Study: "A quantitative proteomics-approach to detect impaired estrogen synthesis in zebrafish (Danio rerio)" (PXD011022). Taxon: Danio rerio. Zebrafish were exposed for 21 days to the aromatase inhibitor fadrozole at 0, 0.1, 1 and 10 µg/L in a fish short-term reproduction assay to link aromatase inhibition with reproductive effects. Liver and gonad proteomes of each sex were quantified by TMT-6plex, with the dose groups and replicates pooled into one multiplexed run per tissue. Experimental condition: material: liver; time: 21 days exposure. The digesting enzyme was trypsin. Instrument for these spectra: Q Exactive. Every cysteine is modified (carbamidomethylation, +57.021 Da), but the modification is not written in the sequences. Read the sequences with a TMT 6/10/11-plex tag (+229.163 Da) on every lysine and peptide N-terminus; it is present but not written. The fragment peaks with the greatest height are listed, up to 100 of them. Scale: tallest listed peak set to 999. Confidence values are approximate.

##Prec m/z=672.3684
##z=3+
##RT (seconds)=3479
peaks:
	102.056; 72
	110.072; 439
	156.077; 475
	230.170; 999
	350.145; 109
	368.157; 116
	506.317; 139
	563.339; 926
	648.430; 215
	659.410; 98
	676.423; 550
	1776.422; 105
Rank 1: YLGLPSEGPFKPDH
ID confidence: fairly confident, 90%
Chemical formula: C89[13C]8H145N19[15N]2O25
Bond coverage: 5 of 13
From protein: adenosylhomocysteinase (ahcy, Q803T5)
Taxon: Danio rerio
Precursor neutral mass: 2014.083 Da
Order taken from the database: Y1-L2, P5-K11, P12-D13
Labelled peaks: {"intact tag": 230.170, "b3": 563.339, "b4": 676.423, "y1": 156.077, "H immonium": 110.072, "a4": 648.430, "b2": 506.317, "y3": 368.157, "y3-H2O": 350.145, "internal GPFK": 659.410, "E immonium": 102.056}